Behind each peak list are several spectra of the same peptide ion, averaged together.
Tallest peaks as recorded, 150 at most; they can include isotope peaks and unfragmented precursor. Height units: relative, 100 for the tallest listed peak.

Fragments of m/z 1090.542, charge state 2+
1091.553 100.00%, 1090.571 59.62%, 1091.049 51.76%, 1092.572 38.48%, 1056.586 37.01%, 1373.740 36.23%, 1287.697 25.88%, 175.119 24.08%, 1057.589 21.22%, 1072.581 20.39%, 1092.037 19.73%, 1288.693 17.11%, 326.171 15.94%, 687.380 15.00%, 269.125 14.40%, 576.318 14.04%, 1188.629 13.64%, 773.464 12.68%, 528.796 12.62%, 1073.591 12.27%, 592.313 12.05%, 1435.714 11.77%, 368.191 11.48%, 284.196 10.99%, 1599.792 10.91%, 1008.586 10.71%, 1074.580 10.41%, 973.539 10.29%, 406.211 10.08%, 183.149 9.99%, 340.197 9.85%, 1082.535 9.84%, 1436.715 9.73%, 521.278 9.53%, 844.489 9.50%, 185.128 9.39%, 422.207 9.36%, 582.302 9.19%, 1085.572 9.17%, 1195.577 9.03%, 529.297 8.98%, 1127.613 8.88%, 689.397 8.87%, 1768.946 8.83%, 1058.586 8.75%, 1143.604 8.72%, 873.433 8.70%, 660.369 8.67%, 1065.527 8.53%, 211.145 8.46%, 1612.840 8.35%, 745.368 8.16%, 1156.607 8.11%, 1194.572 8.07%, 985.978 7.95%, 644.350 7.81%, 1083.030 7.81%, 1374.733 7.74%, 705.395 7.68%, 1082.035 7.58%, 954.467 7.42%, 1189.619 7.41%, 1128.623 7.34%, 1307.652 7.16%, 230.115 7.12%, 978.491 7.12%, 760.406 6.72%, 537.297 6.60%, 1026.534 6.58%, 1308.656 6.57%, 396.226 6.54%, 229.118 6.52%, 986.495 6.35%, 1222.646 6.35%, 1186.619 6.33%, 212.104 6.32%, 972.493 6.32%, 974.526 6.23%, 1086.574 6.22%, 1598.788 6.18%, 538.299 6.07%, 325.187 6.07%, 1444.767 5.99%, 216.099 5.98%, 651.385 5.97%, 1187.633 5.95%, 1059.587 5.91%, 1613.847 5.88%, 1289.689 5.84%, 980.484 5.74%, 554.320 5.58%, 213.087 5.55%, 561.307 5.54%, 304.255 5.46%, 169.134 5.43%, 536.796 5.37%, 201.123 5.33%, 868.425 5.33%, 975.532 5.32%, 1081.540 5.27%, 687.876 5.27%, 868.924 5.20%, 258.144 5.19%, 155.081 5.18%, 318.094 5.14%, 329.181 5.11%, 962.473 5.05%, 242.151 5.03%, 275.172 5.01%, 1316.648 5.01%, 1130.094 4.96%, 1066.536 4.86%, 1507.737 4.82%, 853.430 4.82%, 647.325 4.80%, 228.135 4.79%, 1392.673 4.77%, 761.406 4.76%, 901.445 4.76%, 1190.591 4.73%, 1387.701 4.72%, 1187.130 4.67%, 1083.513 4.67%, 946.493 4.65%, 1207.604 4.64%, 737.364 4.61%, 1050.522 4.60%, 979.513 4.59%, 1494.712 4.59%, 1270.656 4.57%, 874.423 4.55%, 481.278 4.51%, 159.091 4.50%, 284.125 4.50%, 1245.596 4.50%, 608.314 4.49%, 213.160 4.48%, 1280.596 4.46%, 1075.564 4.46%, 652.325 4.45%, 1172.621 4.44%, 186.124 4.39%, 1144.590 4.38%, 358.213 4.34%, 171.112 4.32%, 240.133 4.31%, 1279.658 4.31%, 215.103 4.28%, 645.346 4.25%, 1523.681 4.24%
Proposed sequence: PLFSHYQIESQIESAFQR - 99%
Elemental formula: C99H146N26O30
Calculated mass: 2179.0698 Da
Matched intensity: 17%
Bonds covered: 13 of 17
Protein match: Ribonuclease E (rne, P21513)
Residues: 264-281
Species: Escherichia coli
Residues the ladder does not order: P1-L2, Q11-I12, A15-Q17
Assignments: 175.119 (y1), 183.149 (a2), 211.145 (b2), 340.197 (b3-H2O), 358.213 (b3), 521.278 (y4), 582.302 (b5), 608.314 (y5), 737.364 (y6), 745.368 (b6), 868.425 (y14(2+)), 868.924 (y14(2+)+i), 873.433 (b7), 874.423 (b7+i), 978.491 (y8), 986.495 (b8), 1065.527 (y9), 1066.536 (y9+i), 1081.540 (parent-H2O(2+)), 1082.035 (parent-H2O(2+)+i), 1082.535 (parent-H2O(2+)+2i), 1083.030 (parent-H2O(2+)+3i), 1194.572 (y10), 1195.577 (y10+i), 1307.652 (y11), 1308.656 (y11+i), 1435.714 (y12), 1436.715 (y12+i), 1598.788 (y13), 1599.792 (y13+i)

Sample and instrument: Organism: Escherichia coli. Precursors were fragmented using HCD.